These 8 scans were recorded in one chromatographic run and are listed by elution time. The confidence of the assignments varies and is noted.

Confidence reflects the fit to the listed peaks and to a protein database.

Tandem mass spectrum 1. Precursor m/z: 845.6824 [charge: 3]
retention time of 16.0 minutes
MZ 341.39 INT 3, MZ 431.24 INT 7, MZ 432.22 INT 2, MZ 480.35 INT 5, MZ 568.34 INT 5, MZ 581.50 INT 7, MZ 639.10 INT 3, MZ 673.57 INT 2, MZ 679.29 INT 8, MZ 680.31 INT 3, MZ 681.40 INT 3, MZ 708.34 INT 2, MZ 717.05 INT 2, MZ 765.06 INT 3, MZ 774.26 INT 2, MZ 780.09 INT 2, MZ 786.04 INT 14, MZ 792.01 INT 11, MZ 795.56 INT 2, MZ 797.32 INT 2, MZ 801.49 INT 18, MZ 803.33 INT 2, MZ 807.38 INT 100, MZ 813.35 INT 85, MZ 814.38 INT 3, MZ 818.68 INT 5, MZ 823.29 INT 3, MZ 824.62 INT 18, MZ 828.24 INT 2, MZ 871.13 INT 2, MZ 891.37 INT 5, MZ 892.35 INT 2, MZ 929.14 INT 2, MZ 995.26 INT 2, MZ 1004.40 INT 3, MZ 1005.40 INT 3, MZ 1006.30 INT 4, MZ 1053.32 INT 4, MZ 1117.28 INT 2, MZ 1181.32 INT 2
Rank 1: [TMT6plex]-SSM[Oxidation]QPDNSS[Phospho]DSDYDLHGAQR
Certainty: toss-up, 60%
Competing matches: [TMT6plex]-SSM[Oxidation]QPDNS[Phospho]SDSDYDLHGAQR (long shot, 30%); [TMT6plex]-SSM[Oxidation]QPDNSSDS[Phospho]DYDLHGAQR (long shot, 10%)
Taxon: Homo sapiens
Ions assigned for the first candidate: 431.24 is y4; 432.22 is y4 iso1; 480.35 is y8^2; 568.34 is y5; 679.29 is b4; 680.31 is b4 iso1; 681.40 is y6; 813.35 is precursor-98^3; 891.37 is b6; 892.35 is b6 iso1; 929.14 is y16^2; 1004.40 is b16-98^2

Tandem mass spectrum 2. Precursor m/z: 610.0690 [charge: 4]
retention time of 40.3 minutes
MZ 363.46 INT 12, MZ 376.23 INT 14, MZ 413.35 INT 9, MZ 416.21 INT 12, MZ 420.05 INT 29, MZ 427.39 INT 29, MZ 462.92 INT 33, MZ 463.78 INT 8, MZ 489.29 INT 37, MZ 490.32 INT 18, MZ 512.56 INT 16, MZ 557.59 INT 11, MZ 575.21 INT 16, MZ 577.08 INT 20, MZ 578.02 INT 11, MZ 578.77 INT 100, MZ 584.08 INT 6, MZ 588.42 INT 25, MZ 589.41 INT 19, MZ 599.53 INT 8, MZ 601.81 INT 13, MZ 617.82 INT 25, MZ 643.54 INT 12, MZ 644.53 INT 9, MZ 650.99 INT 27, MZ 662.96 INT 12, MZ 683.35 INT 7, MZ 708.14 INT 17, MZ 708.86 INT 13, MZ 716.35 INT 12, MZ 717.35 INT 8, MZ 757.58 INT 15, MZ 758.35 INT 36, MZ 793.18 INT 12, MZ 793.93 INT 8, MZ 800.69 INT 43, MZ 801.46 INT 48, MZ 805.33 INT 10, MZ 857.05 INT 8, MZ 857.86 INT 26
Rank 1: [TMT6plex]-Q[Deamidated]QTQHAVEGDC[Carbamidomethyl]DIHVLK[TMT6plex]
Certainty: toss-up, 50%
Competing matches: [TMT6plex]-QQTQ[Deamidated]HAVEGDC[Carbamidomethyl]DIHVLK[TMT6plex] (long shot, 25%); [TMT6plex]-QQ[Deamidated]TQHAVEGDC[Carbamidomethyl]DIHVLK[TMT6plex] (long shot, 20%)
Taxon: Bos taurus
Ions assigned for the first candidate: 363.46 is y4^2; 376.23 is y1; 427.39 is b5^2; 462.92 is b6^2; 489.29 is y2; 577.08 is b8^2; 588.42 is y3; 643.54 is y9^2; 662.96 is b10^2; 708.14 is y10^2; 716.35 is b4; 757.58 is y11^2; 793.18 is y12^2; 800.69 is b12^2; 857.05 is b13^2

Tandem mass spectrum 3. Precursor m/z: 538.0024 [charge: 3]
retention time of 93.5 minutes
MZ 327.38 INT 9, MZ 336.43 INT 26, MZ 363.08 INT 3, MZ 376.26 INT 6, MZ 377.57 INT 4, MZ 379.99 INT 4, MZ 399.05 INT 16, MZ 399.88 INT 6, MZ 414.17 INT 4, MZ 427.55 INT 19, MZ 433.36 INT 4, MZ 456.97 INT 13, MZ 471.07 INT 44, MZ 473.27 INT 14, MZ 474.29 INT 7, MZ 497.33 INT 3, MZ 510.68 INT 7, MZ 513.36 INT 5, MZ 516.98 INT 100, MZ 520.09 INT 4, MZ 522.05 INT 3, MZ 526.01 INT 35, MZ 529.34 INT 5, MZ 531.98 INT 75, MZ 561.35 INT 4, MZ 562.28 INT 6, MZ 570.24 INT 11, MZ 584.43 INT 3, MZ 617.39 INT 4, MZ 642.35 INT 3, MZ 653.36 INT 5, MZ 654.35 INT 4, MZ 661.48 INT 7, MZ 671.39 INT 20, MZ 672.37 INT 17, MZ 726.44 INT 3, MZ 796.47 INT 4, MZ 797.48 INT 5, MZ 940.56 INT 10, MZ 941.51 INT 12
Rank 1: [TMT6plex]-TPLALAGSPTPK[TMT6plex] isolated at M+1
Certainty: very likely, 85%
Competing matches: anything else (long shot, 15%)
Matched intensity: 49%
Bonds covered: 5 of 11
Taxon: Homo sapiens
Ions assigned: 336.43 is y4^2; 376.26 is y1; 399.05 is b6^2; 427.55 is b7^2; 471.07 is b8^2; 473.27 is y2; 513.36 is a3; 531.98 is precursor-18^3; 570.24 is b10^2; 653.36 is y4-18; 671.39 is y4; 796.47 is b6; 797.48 is y6-18; 940.56 is b8

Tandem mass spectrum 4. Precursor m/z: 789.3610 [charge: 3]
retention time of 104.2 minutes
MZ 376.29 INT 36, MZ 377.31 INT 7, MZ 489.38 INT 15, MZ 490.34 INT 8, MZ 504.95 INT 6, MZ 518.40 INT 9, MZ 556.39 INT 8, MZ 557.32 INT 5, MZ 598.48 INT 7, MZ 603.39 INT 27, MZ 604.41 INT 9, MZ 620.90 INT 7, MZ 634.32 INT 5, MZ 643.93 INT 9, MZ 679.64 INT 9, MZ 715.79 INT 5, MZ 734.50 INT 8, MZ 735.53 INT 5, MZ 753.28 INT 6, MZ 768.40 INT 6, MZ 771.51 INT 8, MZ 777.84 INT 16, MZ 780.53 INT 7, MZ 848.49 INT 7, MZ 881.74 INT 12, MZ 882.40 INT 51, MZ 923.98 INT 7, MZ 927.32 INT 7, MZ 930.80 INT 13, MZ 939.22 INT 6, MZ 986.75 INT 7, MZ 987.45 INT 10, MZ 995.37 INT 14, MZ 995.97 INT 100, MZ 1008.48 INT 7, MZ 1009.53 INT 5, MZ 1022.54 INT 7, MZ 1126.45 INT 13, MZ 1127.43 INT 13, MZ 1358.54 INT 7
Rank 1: [TMT6plex]-NFDSC[Carbamidomethyl]C[Carbamidomethyl]IC[Carbamidomethyl]AC[Carbamidomethyl]NMNIK[TMT6plex] isolated at M+1
Certainty: near certain, 98%
Matched intensity: 36%
Bonds covered: 8 of 14
Taxon: Homo sapiens
Ions assigned: 376.29 is y1; 377.31 is y1 iso1; 489.38 is y2; 504.95 is y6^2; 603.39 is y3; 604.41 is y3 iso1; 643.93 is b8^2; 679.64 is b9^2; 734.50 is y4; 848.49 is y5; 881.74 is b12^2; 995.37 is b6-18 or b14^2; 1008.48 is y6; 1009.53 is y6 iso1; 1126.45 is b7

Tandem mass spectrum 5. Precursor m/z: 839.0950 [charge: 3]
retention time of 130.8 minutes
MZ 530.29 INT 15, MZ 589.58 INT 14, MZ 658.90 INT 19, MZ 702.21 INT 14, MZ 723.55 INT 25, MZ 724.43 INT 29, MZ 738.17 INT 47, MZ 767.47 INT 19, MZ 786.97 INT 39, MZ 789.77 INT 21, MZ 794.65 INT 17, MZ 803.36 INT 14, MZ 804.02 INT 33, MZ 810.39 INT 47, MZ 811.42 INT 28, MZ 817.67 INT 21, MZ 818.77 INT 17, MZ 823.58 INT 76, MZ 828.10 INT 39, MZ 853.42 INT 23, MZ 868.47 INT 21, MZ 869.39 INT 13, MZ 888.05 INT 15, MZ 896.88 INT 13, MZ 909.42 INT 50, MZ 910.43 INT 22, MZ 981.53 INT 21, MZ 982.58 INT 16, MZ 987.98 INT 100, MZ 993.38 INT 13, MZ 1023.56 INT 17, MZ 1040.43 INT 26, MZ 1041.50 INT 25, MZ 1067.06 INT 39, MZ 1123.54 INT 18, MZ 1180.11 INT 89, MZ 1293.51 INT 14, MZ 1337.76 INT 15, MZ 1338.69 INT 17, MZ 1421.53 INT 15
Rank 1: [TMT6plex]-DGQPLAGLIQDHMVSGASMTTR isolated at M+1
Certainty: very likely, 90%
Matched intensity: 42%
Bonds covered: 8 of 21
Taxon: Homo sapiens
Ions assigned: 530.29 is b3; 589.58 is y11^2; 738.17 is b12^2; 767.47 is y14^2; 803.36 is b13^2; 810.39 is y8; 823.58 is y15^2; 853.42 is b14^2; 868.47 is b7; 869.39 is b7 iso1; 896.88 is b15^2; 909.42 is y9; 910.43 is y9 iso1; 981.53 is b8; 982.58 is b8 iso1; 993.38 is y19^2; 1040.43 is y10; 1337.76 is b11

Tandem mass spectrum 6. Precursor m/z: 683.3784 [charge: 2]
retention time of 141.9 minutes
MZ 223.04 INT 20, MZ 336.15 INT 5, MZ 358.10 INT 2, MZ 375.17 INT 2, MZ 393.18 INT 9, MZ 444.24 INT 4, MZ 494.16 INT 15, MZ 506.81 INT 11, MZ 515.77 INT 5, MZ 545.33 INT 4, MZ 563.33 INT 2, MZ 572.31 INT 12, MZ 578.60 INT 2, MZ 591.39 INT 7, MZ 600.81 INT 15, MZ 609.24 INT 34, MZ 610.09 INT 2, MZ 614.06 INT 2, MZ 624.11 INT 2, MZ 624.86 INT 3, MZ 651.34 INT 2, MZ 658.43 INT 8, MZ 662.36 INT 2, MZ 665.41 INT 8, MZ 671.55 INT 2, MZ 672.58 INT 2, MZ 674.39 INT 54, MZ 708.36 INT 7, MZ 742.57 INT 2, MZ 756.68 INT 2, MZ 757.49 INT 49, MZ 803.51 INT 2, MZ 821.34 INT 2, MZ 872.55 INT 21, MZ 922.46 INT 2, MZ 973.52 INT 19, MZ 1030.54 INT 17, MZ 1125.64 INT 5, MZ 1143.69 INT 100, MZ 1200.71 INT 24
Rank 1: [TMT6plex]-TLTIVDTGIGM[Oxidation]
Certainty: toss-up, 50%
Competing matches: [TMT6plex]-TLTLVDTGIGM[Oxidation] (toss-up, 50%)
Ions assigned for the first candidate: 223.04 is y2; 336.15 is y3; 375.17 is y4-18; 393.18 is y4; 444.24 is b2; 494.16 is y5; 545.33 is b3; 609.24 is y6; 610.09 is y6 iso1; 658.43 is b4; 674.39 is precursor-18^2; 708.36 is y7; 757.49 is b5; 821.34 is y8; 872.55 is b6; 922.46 is y9; 973.52 is b7; 1030.54 is b8; 1125.64 is b9-18; 1143.69 is b9; 1200.71 is b10

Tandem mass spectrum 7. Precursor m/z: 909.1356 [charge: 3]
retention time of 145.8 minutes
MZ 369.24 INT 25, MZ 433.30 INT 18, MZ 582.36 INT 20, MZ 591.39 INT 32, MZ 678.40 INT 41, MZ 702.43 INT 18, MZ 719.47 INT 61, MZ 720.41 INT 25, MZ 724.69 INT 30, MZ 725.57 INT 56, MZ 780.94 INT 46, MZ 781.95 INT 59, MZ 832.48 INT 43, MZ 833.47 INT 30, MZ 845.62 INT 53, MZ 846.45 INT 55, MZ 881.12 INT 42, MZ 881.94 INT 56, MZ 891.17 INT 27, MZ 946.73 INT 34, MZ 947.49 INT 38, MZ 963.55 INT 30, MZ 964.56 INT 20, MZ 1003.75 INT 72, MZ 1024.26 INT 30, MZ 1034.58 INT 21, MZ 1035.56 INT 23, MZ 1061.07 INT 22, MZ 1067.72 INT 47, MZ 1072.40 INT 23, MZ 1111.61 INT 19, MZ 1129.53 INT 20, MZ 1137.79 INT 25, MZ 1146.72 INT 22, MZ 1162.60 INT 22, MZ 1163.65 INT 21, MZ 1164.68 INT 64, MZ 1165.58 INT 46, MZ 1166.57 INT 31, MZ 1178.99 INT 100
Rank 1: [TMT6plex]-DTYNPAASDFHLQ[Deamidated]AMIQSAGK[TMT6plex] isolated at M+1
Certainty: toss-up, 60%
Competing matches: [TMT6plex]-DTYN[Deamidated]PAASDFHLQAMIQSAGK[TMT6plex] isolated at M+1 (long shot, 10%); [TMT6plex]-DTYNPAASDFHLQAMIQSAGK[TMT6plex] isolated at M+2 (long shot, 10%); [TMT6plex]-DTYNPAASDFHLQAMIQ[Deamidated]SAGK[TMT6plex] isolated at M+1 (long shot, 5%)
Taxon: Homo sapiens
Ions assigned for the first candidate: 433.30 is y2; 582.36 is y9^2 or y14-18^3; 591.39 is y4; 702.43 is y5-17; 719.47 is y5; 720.41 is y5 iso1; 724.69 is b11^2; 780.94 is y12^2; 832.48 is y6; 963.55 is y7; 964.56 is y7 iso1; 1003.75 is b16^2; 1034.58 is y8; 1067.72 is b17^2; 1137.79 is b19-18^2; 1146.72 is b19^2; 1163.65 is y9; 1164.68 is b9; 1165.58 is b9 iso1

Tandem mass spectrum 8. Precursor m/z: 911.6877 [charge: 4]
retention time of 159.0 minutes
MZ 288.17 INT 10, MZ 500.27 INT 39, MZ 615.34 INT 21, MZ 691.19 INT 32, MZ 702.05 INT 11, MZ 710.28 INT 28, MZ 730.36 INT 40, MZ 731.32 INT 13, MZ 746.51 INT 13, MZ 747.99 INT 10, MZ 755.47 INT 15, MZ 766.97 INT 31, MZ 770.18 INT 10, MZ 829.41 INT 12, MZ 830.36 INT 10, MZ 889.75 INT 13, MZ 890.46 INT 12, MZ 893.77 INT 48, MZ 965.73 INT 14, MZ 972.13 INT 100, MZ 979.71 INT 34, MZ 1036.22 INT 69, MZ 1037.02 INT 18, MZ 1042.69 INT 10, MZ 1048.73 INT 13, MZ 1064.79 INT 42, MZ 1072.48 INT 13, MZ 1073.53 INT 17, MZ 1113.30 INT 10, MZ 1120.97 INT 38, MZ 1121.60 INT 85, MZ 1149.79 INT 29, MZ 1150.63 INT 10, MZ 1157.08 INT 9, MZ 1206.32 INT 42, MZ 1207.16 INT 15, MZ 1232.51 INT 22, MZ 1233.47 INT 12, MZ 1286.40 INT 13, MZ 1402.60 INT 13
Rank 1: [TMT6plex]-AVGEPMRPLAEEC[Carbamidomethyl]C[Carbamidomethyl]QLGLGLC[Carbamidomethyl]DQVDDPDLR isolated at M+1
Certainty: very likely, 90%
Matched intensity: 52%
Bonds covered: 14 of 29
Taxon: Homo sapiens
Ions assigned: 288.17 is y2; 500.27 is y4; 615.34 is y5; 691.19 is b11^2; 702.05 is y12^2; 730.36 is y6; 731.32 is y6 iso1; 755.47 is b12^2; 829.41 is y7; 979.71 is b15^2; 1036.22 is b16^2; 1064.79 is b17^2; 1072.48 is y9; 1120.97 is b18^2; 1149.79 is b19^2; 1206.32 is b20^2; 1232.51 is y10; 1233.47 is y10 iso1; 1286.40 is b21^2; 1402.60 is y12

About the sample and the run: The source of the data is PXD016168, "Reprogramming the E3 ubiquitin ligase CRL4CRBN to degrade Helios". Biological source: Homo sapiens. The sample: run type: fraction series; strain: Jurkat; material: cells; health: T-cell acute lymphoblastic leukemia cell line; time: 4 hours; tmt channels: vehicle (DMSO) x3, ALV1 1 µM, ALV2 1 µM; fraction: 5. Peptides were generated by digestion with trypsin. Fragment spectra were generated by CID and measured on Orbitrap Fusion Lumos. MS2 resolution: low (0.5 m/z tolerance).